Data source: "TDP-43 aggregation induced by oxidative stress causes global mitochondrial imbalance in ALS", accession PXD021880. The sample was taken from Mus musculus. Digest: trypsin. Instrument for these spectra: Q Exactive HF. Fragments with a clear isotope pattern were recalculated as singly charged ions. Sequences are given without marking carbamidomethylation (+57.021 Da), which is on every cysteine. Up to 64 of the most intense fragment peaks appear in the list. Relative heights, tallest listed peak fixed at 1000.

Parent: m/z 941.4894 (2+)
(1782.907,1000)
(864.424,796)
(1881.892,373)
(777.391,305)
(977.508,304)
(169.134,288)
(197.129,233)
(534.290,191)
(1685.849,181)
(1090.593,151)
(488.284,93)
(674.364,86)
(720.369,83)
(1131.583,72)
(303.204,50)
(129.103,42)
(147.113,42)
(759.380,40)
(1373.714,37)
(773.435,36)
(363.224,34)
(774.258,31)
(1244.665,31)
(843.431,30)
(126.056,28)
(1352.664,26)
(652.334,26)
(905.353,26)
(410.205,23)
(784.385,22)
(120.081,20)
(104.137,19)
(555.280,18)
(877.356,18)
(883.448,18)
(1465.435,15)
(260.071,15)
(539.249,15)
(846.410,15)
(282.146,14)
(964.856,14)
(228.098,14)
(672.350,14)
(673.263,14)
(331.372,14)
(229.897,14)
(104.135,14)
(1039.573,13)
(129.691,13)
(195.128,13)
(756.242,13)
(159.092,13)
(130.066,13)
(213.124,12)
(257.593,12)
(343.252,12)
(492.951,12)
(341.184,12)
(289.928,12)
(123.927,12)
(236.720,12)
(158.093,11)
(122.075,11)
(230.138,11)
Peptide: VPPSQELTQEVWGQGVK
ID confidence: almost certain, 99%
Runners-up: none
Modifications: none | Elemental formula: C84H132N22O27 | Monoisotopic mass: 1880.9632 Da | Precursor error: +0.5 ppm | Share of listed intensity explained: 46% | Cleavages seen: 10 of 16 | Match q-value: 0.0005 | Neutral mass: 1880.964 Da | Stretches of unproven order: P3-Q5, T8-E10, G13-Q14, G15-V16
What each peak is: y16+ 1782.907; a2+ 169.134; b2+ 197.129; y15+ 1685.849; y5+ 488.284; y6+ 674.364; y10+ 1131.583; y3+ 303.204; y1-H2O+ 129.103; y1+ 147.113; y12+ 1373.714; y7+ 773.435; y11+ 1244.665; y15++ 843.431; int. PPSQEL 652.334; int. PPSQ 410.205; int. PSQEL 555.280; y16-NH3++ 883.448; int. PPSQE 539.249; int. PPS 282.146; immonium W 159.092